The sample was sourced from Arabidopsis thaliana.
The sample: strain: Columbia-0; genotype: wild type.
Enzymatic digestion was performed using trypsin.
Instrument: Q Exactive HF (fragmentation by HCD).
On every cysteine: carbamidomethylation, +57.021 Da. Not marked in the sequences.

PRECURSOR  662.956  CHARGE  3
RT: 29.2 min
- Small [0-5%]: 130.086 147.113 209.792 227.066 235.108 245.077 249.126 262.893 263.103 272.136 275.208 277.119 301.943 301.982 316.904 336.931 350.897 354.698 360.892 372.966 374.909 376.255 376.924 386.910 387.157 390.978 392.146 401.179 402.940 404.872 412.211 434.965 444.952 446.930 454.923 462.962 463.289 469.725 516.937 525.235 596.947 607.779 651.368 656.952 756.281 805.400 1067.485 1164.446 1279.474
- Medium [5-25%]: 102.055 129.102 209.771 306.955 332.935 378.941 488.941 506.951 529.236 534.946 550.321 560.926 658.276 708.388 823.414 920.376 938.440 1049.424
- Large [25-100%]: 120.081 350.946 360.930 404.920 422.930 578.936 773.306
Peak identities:
147.113,y1 +K
275.208,y2 +K
376.255,y3 +T
463.289,y4 +S
550.321,y5 +S
651.368,y6 +T
708.388,y7 +G
354.698,y7++
823.414,y8 +D
412.211,y8++
938.440,y9 +D
469.725,y9++
1067.485,y10 +E
607.779,y11++ +F
272.136,b2 +DR
401.179,b3 +E
529.236,b4 +Q
658.276,b5 +E
773.306,b6 +D
387.157,b6++
920.376,b7 +F
1049.424,b8 +E
1164.446,b9 +D
1279.474,b10 +D
129.102,y1-H2O
130.086,y1-NH3
805.400,y8-H2O
756.281,b6-NH3
656.952,parent-H2O+++
392.146,EDF internal
102.055,imm(E)
120.081,imm(F)
Best hit: DREQEDFEDDGTSSTKK [99%]
Mods: none
Monoisotopic mass: 1985.8450 Da
Explained intensity: 34%
Bonds covered: 15 of 16
Neutral mass: 1985.846 Da
Order taken from the database: D1-R2